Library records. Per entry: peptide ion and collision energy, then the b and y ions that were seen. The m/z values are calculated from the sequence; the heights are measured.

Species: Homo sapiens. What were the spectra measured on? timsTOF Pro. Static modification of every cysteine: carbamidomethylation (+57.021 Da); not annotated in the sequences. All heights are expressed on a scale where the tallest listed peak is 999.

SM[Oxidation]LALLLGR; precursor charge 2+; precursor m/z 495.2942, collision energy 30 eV
232.140 529 y2
345.224 389 y3
348.159 632 b3
458.309 426 y4
532.280 309 b5
571.393 279 y5
642.430 999 y6
755.514 764 y7

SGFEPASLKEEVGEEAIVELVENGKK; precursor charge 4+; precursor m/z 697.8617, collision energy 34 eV
275.208 352 y2
292.129 414 b3
332.229 419 y3
421.172 321 b4
446.272 419 y4
458.759 347 y8(2+)
508.293 388 y9(2+)
564.835 383 y10(2+)
575.315 916 y5
588.283 285 b11(2+)
589.262 243 b6
600.353 243 y11(2+)
637.817 280 b12(2+)
666.328 388 b13(2+)
674.383 999 y6
676.294 290 b7
730.849 404 b14(2+)
787.467 450 y7
789.378 197 b8
795.370 461 b15(2+)
807.441 233 y15(2+)
830.889 326 b16(2+)
871.962 280 y16(2+)
916.510 963 y8
917.473 150 b9
936.965 145 b18(2+)
1000.531 197 y18(2+)
1001.486 160 b19(2+)
1015.578 481 y9
1046.515 124 b10
1100.589 342 y20(2+)
1128.662 150 y10
1136.108 223 y21(2+)
1175.558 135 b11
1184.634 217 y22(2+)

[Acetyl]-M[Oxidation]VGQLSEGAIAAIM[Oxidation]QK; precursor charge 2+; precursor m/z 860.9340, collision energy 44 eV
275.171 452 y2
289.122 509 b2
346.143 439 b3
422.207 662 y3
474.202 776 b4
535.291 611 y4
587.286 999 b5
606.328 700 y5
674.318 159 b6
677.365 815 y6
790.449 662 y7
860.382 369 b8
861.486 509 y8
918.508 516 y9
931.419 153 b9
1047.550 356 y10
1134.582 337 y11
1247.666 325 y12
1375.725 331 y13
1432.746 185 y14
1531.815 426 y15

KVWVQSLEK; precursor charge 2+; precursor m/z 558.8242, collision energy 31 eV
389.239 583 y3
414.250 259 b3
476.271 472 y4
513.318 416 b4
604.330 398 y5
641.377 231 b5
703.398 721 y6
728.409 398 b6
841.493 120 b7
889.478 999 y7
970.536 231 b8
988.546 684 y8

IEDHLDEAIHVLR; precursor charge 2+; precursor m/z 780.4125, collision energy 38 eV
243.134 380 b2
288.203 599 y2
495.220 999 b4
524.330 533 y4
608.304 409 b5
637.414 438 y5
708.452 495 y6
723.331 361 b6
837.494 466 y7
852.373 219 b7
923.411 105 b8
952.521 552 y8
1036.495 428 b9
1065.605 219 y9
1173.553 352 b10
1317.691 371 y11
1385.706 714 b12
1446.734 371 y12

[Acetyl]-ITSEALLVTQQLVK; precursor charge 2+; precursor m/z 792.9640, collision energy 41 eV
246.181 121 y2
257.150 417 b2
344.182 284 b3
359.265 154 y3
473.224 358 b4
487.324 230 y4
544.261 999 b5
615.382 358 y5
657.345 641 b6
716.430 573 y6
770.429 337 b7
815.499 508 y7
869.498 201 b8
928.583 148 y8
970.546 32 b9
1041.667 304 y9
1112.704 189 y10
1226.663 136 b11
1241.746 124 y11
1328.778 115 y12
1339.747 68 b12
1429.826 151 y13

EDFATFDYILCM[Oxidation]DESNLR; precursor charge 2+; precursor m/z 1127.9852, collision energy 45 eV
245.077 999 b2
392.145 682 b3
402.246 280 y3
463.182 597 b4
489.278 767 y4
564.230 634 b5
733.348 524 y6
826.325 122 b7
880.383 500 y7
989.389 134 b8
1040.414 414 y8
1102.473 536 b9
1153.498 840 y9
1215.557 341 b10
1266.582 634 y10

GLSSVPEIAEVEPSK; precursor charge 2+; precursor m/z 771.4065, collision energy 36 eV
234.145 144 y2
258.145 444 b3
331.198 255 y3
345.177 183 b4
444.245 383 b5
460.240 122 y4
541.298 222 b6
559.309 244 y5
670.341 166 b7
688.351 322 y6
759.388 178 y7
854.462 211 b9
872.472 294 y8
1001.515 366 y9
1098.568 999 y10
1197.636 316 y11
1284.668 61 y12

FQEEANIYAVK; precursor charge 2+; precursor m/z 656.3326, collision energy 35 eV
276.134 363 b2
317.218 999 y3
405.177 212 b3
480.282 795 y4
534.219 325 b4
593.366 431 y5
707.409 439 y6
778.446 401 y7
832.384 696 b7
907.488 515 y8
1036.531 386 y9
1165.552 212 b10

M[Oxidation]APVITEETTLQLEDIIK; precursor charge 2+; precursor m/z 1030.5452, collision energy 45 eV
316.133 351 b3
415.201 999 b4
488.308 242 y4
528.285 757 b5
617.350 609 y5
629.333 375 b6
730.435 523 y6
758.375 211 b7
858.493 421 y7
887.418 297 b8
971.577 78 y8
988.466 304 b9
1072.625 86 y9
1173.672 367 y10
1202.597 593 b11
1302.715 242 y11
1330.656 375 b12
1431.758 86 y12
1532.805 562 y13
1572.783 172 b14